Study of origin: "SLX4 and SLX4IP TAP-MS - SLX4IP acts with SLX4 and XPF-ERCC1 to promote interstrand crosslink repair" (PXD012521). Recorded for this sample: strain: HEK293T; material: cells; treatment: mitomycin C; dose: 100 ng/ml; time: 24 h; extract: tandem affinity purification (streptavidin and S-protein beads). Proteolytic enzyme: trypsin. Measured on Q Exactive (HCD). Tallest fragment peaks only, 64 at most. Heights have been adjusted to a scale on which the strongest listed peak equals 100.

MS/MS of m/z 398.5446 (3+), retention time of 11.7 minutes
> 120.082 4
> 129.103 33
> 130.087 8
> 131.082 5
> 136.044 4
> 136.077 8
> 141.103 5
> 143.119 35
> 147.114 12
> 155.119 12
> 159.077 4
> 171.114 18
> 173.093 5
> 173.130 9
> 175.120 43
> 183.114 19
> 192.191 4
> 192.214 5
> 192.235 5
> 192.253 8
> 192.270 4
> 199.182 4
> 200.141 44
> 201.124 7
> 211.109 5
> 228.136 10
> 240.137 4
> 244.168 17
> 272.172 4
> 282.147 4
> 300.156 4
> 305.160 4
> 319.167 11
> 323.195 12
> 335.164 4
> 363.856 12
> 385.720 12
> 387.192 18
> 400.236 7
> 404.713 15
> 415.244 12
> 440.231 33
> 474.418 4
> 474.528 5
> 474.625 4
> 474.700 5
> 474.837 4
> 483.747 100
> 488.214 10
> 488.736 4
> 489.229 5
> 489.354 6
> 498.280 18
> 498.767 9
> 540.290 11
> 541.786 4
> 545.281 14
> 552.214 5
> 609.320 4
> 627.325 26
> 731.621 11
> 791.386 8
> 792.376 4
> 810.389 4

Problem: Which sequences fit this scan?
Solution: NLSAM[Dioxidation]NVTRR
ID confidence: 90%

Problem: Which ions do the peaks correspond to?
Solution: [(483.747, "y8++"), (200.141, "a2"), (175.120, "y1"), (440.231, "y7++"), (404.713, "y6++"), (323.195, "y5++"), (415.244, "y3-NH3"), (540.290, "y9++"), (228.136, "b2"), (791.386, "y6-NH3"), (211.109, "b2-NH3")]